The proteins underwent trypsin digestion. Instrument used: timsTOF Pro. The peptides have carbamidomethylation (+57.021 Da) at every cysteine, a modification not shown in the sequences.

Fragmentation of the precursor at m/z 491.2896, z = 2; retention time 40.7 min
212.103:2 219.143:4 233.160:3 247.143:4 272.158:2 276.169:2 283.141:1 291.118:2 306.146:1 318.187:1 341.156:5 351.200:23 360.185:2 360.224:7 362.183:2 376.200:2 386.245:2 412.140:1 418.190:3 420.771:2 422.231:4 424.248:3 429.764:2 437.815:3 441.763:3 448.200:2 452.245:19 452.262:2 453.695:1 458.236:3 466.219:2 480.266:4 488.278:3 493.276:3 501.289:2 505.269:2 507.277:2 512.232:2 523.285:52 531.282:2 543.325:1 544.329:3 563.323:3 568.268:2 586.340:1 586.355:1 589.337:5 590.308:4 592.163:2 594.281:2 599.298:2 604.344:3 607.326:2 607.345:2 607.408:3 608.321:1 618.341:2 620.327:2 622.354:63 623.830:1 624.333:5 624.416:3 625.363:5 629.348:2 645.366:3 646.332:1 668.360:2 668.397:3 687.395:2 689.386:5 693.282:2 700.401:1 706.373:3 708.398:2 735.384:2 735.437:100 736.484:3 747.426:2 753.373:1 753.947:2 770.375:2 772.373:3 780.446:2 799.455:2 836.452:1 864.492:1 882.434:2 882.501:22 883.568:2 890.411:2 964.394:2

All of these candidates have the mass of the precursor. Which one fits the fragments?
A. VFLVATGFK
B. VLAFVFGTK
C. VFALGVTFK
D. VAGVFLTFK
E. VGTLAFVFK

A, namely VFLVATGFK.

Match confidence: almost certain, 99%
Peak annotations:
247.14 → b2
272.16 → int VAT
276.17 → y2-18
306.15 → int TGF
351.20 → y3
360.22 → b3
452.25 → y4
505.27 → y5-18
523.29 → y5
604.34 → y6-18
622.35 → y6
735.44 → y7
864.49 → y8-18
882.50 → y8